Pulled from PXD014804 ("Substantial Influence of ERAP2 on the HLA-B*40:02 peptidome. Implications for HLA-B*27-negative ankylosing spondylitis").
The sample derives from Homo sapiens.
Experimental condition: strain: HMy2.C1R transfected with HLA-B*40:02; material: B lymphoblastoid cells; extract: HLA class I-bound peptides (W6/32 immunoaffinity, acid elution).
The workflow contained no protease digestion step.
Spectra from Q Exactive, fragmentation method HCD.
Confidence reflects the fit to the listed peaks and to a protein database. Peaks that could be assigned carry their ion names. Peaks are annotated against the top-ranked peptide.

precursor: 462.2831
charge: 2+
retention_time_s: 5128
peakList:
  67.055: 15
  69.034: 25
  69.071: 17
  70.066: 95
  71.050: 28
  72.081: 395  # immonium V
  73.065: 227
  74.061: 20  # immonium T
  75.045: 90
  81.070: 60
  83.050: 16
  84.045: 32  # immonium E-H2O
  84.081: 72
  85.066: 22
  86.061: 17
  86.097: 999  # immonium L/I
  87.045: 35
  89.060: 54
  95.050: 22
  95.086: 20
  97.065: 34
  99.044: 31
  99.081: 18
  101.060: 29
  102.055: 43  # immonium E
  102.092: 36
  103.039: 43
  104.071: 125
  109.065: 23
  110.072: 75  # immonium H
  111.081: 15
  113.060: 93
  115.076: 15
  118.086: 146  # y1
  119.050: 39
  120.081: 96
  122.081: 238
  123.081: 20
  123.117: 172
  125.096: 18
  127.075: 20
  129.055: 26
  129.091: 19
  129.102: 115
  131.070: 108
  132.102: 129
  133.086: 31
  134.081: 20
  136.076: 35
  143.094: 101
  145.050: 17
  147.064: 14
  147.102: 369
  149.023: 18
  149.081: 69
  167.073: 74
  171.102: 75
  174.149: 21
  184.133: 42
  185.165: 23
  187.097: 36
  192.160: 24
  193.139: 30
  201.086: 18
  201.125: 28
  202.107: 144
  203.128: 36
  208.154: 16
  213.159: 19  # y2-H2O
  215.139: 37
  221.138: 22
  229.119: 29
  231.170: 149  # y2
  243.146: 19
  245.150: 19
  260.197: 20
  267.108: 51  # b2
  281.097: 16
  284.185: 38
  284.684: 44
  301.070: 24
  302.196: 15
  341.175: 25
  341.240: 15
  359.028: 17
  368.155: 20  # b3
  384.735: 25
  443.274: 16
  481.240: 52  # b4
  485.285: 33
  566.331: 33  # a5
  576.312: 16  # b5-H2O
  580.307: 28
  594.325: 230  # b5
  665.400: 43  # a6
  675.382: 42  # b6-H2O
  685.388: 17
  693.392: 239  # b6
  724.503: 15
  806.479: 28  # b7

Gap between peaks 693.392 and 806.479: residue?
The step is 113.087; leucine or isoleucine (L/I) has residue mass 113.084 and matches it.

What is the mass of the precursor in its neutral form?
In daltons, 922.552, from (m/z − 1.00728) × 2.

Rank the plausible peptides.
HETLLVLV
Reliability: firm
Alternative assignments: nothing close

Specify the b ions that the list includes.
b2, b3, b4, b5, b6 and b7.

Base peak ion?
At m/z 86.097: immonium L/I, corresponding to the immonium ion of leucine or isoleucine.

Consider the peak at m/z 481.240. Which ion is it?
m/z 481.240 is assigned as b4, that is, the first 4 residues (HETL), charge 1+.